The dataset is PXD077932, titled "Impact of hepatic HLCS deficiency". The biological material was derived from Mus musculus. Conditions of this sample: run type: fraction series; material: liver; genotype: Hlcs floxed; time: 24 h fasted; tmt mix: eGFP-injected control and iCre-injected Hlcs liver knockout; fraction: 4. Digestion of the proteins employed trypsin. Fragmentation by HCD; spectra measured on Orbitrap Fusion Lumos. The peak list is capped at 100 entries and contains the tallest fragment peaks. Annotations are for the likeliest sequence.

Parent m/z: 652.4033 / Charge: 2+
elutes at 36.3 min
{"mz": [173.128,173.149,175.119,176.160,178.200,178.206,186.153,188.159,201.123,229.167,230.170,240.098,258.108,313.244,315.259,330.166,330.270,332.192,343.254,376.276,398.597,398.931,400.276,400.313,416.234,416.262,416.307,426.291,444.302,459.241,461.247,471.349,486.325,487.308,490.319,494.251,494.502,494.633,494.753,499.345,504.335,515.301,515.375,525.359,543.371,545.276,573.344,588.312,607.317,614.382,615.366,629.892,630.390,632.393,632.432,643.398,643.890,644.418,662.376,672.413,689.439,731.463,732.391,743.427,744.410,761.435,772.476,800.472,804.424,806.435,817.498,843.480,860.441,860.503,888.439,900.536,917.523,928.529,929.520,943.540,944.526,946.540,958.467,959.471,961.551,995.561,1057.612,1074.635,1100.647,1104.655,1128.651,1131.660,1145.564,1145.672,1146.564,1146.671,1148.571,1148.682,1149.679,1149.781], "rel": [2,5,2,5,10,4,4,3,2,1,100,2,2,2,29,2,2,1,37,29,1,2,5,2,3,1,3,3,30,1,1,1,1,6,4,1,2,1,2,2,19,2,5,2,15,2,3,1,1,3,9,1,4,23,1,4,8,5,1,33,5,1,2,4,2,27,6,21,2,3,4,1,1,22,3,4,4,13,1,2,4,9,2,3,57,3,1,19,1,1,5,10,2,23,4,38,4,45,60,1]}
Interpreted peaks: TV-CO internal at 173.128, TV internal at 201.123, cleaved tag at 230.170, EQ-H2O internal at 240.098, EQ internal at 258.108, a1 at 315.259, TVE internal at 330.166, b1 at 343.254, y1 at 376.276, a2 at 416.307, b2-H2O at 426.291, b2 at 444.302, y2-H2O at 486.325, y2-NH3 at 487.308, y2 at 504.335, a3 at 515.375, b3-H2O at 525.359, b3 at 543.371, y3-H2O at 614.382, y3-NH3 at 615.366, y3 at 632.393, p-H2O 2+ at 643.398, p-NH3 2+ at 643.890, a4 at 644.418, b4 at 672.413, y4-H2O at 743.427, y4-NH3 at 744.410, y4 at 761.435, a5 at 772.476, b5 at 800.472, y5-NH3 at 843.480, y5 at 860.503, a6 at 900.536, b6 at 928.529, y6-H2O at 943.540, y6-NH3 at 944.526, y6 at 961.551
Proposed peptide: [TMT6plex]-ITVEQQK[TMT6plex] (99%)
Modified residues: a TMT 6/10/11-plex tag on the N-terminus and a TMT 6/10/11-plex tag on K7
Formula: C52[13C]8H104N12[15N]2O17
Matched intensity: 61%
Bonds covered: 6 of 6
Residues the ladder does not order: none